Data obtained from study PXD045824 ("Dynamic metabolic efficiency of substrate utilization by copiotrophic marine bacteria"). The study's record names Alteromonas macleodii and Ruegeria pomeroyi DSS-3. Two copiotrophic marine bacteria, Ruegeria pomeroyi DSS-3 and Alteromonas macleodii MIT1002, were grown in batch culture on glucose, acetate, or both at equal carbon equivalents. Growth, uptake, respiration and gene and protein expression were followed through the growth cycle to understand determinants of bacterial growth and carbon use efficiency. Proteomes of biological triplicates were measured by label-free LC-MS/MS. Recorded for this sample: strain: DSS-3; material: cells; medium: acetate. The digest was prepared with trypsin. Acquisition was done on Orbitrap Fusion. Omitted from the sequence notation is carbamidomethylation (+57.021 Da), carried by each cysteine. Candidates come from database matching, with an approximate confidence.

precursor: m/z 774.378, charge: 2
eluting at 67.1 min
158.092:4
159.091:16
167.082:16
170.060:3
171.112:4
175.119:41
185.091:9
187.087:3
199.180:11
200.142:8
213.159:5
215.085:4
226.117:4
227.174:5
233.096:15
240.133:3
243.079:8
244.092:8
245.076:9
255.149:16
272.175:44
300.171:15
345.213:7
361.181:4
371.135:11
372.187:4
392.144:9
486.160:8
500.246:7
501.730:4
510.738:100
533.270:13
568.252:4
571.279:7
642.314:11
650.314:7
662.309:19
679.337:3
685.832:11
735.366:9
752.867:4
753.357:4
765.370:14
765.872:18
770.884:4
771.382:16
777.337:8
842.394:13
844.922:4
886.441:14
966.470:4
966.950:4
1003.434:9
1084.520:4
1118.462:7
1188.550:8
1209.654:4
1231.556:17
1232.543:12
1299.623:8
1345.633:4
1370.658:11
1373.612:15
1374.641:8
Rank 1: WIIDSRDEATGER
Confidence: 0.99
Other possibilities: none
PTMs: none | Molecular formula: C65H102N20O24 | Calculated mass: 1546.7376 Da | Bond coverage: 8 of 12 | From protein: Succinate dehydrogenase iron-sulfur subunit (sdhB, Q5LXE7) | Organism: Ruegeria pomeroyi | Precursor neutral mass: 1546.741 Da | Order not fixed by the main ion series: W1-I2, S5-R6, A9-T10, G11-E12
Peak annotations:
y1	175.119
y3	361.181
y5	533.270
y6	662.309
y7	777.337
y9++	510.738
y10++	568.252
b2	300.171
b7	886.441
y1-NH3	158.092
y9-NH3	1003.434
y9-H2O++	501.730
y10-NH3	1118.462
y11-NH3	1231.556
a2	272.175
p-H2O++	765.370
int. II-CO	199.180
int. II	227.174
int. DE	245.076
imm. W	159.091
p-H2O++ isotope	765.872